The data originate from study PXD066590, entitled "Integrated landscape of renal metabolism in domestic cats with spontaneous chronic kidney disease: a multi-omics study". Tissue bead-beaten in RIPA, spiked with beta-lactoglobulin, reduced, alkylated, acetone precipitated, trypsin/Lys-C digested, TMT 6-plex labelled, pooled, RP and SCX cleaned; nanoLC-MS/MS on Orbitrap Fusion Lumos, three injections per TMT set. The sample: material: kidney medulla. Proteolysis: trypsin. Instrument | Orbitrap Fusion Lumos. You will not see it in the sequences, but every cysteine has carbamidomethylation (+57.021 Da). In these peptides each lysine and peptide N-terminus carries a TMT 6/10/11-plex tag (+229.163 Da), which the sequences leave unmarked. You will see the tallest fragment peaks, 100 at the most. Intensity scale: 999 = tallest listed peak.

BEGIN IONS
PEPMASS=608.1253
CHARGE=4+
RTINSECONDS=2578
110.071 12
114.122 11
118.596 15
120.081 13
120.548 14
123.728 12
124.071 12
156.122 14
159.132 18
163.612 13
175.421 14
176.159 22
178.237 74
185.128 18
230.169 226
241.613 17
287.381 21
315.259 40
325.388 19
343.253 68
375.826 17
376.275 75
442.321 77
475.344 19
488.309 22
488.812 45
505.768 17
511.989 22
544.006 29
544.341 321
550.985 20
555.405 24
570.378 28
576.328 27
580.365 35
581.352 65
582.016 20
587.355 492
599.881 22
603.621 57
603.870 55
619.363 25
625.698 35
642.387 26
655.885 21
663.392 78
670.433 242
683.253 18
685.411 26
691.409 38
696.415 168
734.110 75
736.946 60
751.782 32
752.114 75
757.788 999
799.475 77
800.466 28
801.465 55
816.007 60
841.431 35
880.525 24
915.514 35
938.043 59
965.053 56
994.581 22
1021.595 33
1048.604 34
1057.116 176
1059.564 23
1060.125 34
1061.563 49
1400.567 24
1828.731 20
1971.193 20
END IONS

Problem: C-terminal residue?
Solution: Lysine [K].

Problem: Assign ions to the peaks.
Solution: 376.275 (y1) | 619.363 (y3) | 488.812 (y4++) | 488.309 (y6+++) | 511.989 (y7+++) | 816.007 (y8++) | 544.341 (y8+++) | 880.525 (y9++) | 587.355 (y9+++) | 938.043 (y10++) | 625.698 (y10+++) | 994.581 (y11++) | 663.392 (y11+++) | 696.415 (y12+++) | 343.253 (b1) | 442.321 (b2) | 555.405 (b3) | 670.433 (b4) | 799.475 (b5) | 642.387 (b11+++) | 685.411 (b12+++) | 315.259 (a1) | 603.621 (precursor-H2O++++) | 603.870 (precursor-NH3++++) | 230.169 (cleaved tag)

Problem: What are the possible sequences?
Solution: LVIDEPAKEKNEK (99%)

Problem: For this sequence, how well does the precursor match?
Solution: Error +0.3 ppm vs. calculated m/z 608.1251.